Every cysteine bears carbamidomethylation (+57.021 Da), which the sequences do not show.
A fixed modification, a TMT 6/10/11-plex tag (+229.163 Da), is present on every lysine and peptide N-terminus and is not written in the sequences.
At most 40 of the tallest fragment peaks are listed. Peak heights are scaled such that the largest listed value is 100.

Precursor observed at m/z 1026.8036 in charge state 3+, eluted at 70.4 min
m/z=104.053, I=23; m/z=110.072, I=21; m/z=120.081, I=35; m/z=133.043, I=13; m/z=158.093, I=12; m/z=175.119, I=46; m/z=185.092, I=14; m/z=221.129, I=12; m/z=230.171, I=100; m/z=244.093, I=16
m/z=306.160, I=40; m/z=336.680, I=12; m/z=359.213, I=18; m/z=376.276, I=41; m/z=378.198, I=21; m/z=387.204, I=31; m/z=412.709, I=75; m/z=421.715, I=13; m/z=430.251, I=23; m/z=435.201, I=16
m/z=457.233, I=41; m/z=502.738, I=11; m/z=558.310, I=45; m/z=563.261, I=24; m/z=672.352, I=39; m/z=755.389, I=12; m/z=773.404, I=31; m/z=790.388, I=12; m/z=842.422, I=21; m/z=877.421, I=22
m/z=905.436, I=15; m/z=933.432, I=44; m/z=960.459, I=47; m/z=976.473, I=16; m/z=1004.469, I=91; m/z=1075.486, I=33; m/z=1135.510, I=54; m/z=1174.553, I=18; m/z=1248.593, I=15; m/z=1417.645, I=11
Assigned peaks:
175.119 y1
306.160 y2
435.201 y3
563.261 y4
790.388 y6
877.421 y7
359.213 b1
430.251 b2
558.310 b3
672.352 b4
773.404 b5
933.432 b6
1004.469 b7
1135.510 b8
1248.593 b9
158.093 y1-NH3
960.459 y8-CH4SO
1075.486 y9-CH4SO
1174.553 y10-CH4SO
1417.645 y12-CH4SO
755.389 b5-H2O
905.436 a6
976.473 a7
244.093 internal NE
104.053 M immonium
120.081 F immonium
133.043 C(cam) immonium
230.171 intact tag
Suggested sequence: EAQNTCAMLTTFNEVDM[+15.9949]SNIQEMR
Reliability: 0.99
Could also be: none
PTMs: oxidation on M17 | Formula: C122[13C]4H205N34[15N]O46S4 | Calculated monoisotopic mass: 3077.3765 Da | Precursor mass error: +4.0 ppm | Matched intensity: 74% | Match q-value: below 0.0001

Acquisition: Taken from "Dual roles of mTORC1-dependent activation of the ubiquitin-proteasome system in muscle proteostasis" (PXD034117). This sample is of Mus musculus origin. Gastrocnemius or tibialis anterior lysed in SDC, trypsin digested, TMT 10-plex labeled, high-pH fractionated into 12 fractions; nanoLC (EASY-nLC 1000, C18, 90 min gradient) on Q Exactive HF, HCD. The sample: material: skeletal muscle. The protease here was trypsin. The spectra were recorded on Q Exactive HF.